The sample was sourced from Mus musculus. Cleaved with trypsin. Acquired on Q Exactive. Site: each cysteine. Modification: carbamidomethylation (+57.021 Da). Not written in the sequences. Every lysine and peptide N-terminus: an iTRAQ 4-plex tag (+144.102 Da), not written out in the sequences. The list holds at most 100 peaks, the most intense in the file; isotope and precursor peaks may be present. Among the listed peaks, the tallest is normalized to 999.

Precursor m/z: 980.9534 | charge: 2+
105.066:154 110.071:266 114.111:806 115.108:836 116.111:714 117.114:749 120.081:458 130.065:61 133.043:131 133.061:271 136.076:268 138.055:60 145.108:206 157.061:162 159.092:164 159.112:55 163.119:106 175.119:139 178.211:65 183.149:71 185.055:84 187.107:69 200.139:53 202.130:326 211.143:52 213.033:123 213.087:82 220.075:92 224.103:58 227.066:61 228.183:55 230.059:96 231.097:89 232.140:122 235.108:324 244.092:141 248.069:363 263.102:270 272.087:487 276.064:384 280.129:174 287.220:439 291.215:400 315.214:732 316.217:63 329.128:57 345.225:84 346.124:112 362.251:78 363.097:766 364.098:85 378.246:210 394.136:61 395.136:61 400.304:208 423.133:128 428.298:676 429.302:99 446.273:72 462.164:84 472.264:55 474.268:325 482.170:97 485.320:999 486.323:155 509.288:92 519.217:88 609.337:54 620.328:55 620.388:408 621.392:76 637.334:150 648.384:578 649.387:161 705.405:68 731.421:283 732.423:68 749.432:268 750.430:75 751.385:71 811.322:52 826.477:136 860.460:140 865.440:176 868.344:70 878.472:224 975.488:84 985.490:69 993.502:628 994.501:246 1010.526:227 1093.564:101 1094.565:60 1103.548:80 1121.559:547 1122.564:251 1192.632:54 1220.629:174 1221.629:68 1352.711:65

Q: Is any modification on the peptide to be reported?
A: None.

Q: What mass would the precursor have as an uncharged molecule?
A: It comes to 1959.892 Da, via (m/z − 1.00728) × 2.

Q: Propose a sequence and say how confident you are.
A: GILGYTEDQVVSCDFN, secure

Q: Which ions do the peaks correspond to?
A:
reporter: 114.111
reporter: 115.108
reporter: 116.111
reporter: 117.114
imm F: 120.081
imm C(cam): 133.043
y1: 133.061
imm Y: 136.076
tag ion: 145.108
int VS-CO: 159.112
int VS: 187.107
b1: 202.130
int TE-H2O: 213.087
int SC-CO: 220.075
int SC-H2O: 230.059
int TE: 231.097
int DQ: 244.092
int SC: 248.069
y2-NH3: 263.102
int CD: 276.064
y2: 280.129
a2: 287.220
b2: 315.214
b2 isotope: 316.217
int TED: 346.124
int SCD: 363.097
int SCD isotope: 364.098
a3: 400.304
int CDF: 423.133
b3: 428.298
b3 isotope: 429.302
int VSCD: 462.164
b4: 485.320
b4 isotope: 486.323
a5: 620.388
a5 isotope: 621.392
b5: 648.384
b5 isotope: 649.387
b6-H2O: 731.421
b6-H2O isotope: 732.423
b6: 749.432
b6 isotope: 750.430
b7-H2O: 860.460
b7: 878.472
b8-H2O: 975.488
b8: 993.502
b8 isotope: 994.501
a9: 1093.564
a9 isotope: 1094.565
b9-H2O: 1103.548
b9: 1121.559
b9 isotope: 1122.564
a10: 1192.632
b10: 1220.629
b10 isotope: 1221.629

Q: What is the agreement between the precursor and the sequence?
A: The calculated m/z comes out at 980.9576, for an error of -4.3 ppm.